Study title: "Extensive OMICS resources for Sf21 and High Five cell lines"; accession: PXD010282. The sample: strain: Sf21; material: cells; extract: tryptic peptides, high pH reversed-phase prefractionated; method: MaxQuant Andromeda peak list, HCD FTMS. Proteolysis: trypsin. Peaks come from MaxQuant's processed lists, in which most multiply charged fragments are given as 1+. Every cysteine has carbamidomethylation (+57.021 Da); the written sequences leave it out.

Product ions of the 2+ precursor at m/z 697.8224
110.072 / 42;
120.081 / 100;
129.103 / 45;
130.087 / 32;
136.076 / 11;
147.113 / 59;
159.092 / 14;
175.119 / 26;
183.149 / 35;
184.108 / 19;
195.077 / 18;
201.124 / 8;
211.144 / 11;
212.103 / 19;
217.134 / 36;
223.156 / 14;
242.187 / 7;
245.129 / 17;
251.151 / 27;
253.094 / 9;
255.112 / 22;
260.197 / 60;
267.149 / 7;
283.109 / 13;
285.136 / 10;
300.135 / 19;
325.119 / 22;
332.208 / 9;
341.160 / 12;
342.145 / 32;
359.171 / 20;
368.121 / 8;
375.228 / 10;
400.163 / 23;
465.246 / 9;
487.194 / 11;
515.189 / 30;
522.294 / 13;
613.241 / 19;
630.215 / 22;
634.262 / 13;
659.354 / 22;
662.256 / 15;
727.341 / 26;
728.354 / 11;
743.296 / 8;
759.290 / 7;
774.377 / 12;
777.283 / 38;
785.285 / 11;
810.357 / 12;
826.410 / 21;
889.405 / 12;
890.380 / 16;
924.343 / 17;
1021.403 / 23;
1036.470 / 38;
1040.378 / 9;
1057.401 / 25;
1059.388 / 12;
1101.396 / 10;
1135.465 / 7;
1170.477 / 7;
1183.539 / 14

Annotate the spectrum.
147.113 (y1+ +K); 260.197 (y2+ +I); 375.228 (y3+ +D); 522.294 (y4+ +F); 659.354 (y5+ +H); 774.377 (y6+ +D); 889.405 (y7+ +D); 1036.470 (y8+ +F); 1183.539 (y9+ +F); 212.103 (b2+ +NP); 359.171 (b3+ +F); 1135.465 (b9+); 129.103 (y1-H2O+); 130.087 (y1-NH3+); 242.187 (y2-H2O+); 195.077 (b2-NH3+); 341.160 (b3-H2O+); 342.145 (b3-NH3+); 184.108 (a2+); 217.134 (int(PF-CO)); 245.129 (int(PF)); 253.094 (int(DH)); 285.136 (int(HF)); 368.121 (int(DDH)); 400.163 (int(DHF)); 515.189 (int(FDDH)); 110.072 (imm(H)); 120.081 (imm(F))

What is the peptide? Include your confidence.
1. NPFFDDHFDIK (0.99)

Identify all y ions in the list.
y1, y2, y3, y4, y5, y6, y7, y8 and y9.

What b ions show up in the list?
b2, b3 and b9.